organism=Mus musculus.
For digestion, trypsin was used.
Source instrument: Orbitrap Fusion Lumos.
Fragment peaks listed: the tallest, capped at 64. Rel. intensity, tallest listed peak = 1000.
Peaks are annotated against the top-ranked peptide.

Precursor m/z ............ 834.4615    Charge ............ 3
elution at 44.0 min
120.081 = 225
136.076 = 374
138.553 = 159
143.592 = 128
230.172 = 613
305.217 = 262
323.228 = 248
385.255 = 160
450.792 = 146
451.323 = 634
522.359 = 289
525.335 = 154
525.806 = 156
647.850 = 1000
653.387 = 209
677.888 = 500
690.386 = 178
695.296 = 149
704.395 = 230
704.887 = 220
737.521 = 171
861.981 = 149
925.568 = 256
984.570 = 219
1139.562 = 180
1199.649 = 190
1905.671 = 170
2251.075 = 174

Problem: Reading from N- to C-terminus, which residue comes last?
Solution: Lysine, i.e. K.

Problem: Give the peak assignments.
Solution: immonium F (120.08) | immonium Y (136.08) | cleaved tag (305.22) | y1 (451.32) | y2 (522.36) | y3 (653.39) | b6++ (677.89) | b1 (737.52) | y6 (984.57)

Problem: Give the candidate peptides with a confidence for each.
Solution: [TMTpro]-K[TMTpro]LEMEDYPSFMAK[TMTpro] (99%)